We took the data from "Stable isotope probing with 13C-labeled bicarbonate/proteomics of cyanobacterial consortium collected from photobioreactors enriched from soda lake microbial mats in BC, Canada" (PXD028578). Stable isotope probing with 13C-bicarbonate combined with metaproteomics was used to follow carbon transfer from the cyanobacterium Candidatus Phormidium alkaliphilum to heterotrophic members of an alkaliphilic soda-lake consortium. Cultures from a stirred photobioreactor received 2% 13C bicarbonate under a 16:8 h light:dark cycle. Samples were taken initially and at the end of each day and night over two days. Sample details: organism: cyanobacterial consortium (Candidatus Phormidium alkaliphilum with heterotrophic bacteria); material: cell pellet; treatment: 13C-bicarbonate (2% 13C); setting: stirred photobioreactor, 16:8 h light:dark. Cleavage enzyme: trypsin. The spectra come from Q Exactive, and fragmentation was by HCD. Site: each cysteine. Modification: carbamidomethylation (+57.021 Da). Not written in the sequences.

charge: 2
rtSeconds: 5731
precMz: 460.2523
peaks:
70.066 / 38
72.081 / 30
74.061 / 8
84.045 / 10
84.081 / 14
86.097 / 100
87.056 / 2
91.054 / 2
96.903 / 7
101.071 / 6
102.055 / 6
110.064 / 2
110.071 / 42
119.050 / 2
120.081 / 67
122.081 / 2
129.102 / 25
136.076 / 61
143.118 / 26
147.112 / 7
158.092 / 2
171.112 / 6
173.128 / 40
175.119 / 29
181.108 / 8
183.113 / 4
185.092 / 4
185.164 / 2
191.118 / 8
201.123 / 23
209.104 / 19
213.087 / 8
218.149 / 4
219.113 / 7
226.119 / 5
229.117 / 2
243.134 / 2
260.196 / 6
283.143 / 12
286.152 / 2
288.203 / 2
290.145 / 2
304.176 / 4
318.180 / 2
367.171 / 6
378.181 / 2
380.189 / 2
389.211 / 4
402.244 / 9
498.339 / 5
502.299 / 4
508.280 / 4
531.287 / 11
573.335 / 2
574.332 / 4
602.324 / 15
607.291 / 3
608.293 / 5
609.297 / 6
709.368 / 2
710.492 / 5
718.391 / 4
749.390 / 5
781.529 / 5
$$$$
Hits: {"GLFAEVQR": "high"}
Modified residues: none
Molecular formula: C41H66N12O12
Monoisotopic mass: 918.4923 Da
Matched intensity: 48%
Backbone bonds with an ion: 5 of 7
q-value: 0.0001
Observed mass: 918.490 Da
Stretches of unproven order: G1-L2, V6-Q7
Fragment ions: 72.081 is V immonium, 84.045 is E-H2O immonium, 86.097 is L/I immonium, 101.071 is Q immonium, 102.055 is E immonium, 120.081 is F immonium, 143.118 is a2, 158.092 is y1-NH3, 171.112 is b2, 175.119 is y1, 191.118 is internal FA-CO, 201.123 is internal EV-CO, 219.113 is internal FA, 229.117 is internal EV, 286.152 is y2-NH3, 318.180 is b3, 402.244 is y3, 531.287 is y4, 602.324 is y5, 749.390 is y6